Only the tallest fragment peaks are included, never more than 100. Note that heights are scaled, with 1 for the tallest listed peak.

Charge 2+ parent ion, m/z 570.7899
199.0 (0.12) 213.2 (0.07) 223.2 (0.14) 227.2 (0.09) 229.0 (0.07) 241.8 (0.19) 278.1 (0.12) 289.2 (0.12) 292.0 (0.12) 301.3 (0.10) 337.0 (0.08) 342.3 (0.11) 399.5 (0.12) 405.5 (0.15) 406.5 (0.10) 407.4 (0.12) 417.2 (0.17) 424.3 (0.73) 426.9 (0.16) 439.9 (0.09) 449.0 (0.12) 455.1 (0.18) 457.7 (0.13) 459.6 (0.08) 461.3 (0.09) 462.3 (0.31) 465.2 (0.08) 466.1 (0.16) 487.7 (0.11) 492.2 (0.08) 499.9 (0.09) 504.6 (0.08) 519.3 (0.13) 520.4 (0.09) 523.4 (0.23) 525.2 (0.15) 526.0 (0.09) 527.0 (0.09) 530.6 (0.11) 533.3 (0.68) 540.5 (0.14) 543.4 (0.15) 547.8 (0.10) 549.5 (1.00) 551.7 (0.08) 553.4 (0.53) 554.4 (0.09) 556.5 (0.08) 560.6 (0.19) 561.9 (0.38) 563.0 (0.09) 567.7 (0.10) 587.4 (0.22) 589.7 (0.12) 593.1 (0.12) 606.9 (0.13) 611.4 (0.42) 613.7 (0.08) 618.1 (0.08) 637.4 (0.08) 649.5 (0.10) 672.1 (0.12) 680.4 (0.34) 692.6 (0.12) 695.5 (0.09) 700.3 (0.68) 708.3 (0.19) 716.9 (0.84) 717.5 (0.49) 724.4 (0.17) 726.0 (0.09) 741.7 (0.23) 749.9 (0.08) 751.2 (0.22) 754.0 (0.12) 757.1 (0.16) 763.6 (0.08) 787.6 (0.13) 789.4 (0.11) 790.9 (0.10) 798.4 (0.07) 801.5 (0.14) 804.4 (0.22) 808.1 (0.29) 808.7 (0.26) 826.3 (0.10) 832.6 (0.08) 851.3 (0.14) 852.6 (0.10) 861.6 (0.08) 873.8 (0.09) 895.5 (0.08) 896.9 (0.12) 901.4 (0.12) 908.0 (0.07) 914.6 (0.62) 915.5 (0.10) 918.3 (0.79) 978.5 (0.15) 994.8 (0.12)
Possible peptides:
1) LLYNNVSNFG [confident, 99%]
Monoisotopic mass: 1139.5611 Da
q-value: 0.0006
From protein: Clathrin heavy chain 1 (CLTC, Q00610)
Cleavage: one end was not made by the enzyme
Order taken from the database: F9-G10
Fragment annotation: 223.2: y2; 337.0: y3; 424.3: y4; 523.4: y5; 637.4: y6; 751.2: y7; 914.6: y8; 227.2: b2; 717.5: b6; 804.4: b7; 918.3: b8; 561.9: precursor-H2O 2+; 915.5: y8 iso1

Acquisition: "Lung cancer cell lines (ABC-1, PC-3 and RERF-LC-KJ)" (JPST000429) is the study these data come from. Derived from Homo sapiens. Experimental condition: strain: RERF-LC-KJ; material: cells; health: lung adenocarcinoma. The sample was digested using trypsin. Spectra were acquired by CID fragmentation; the instrument was LTQ Orbitrap. Fragment tolerance: 0.5 m/z.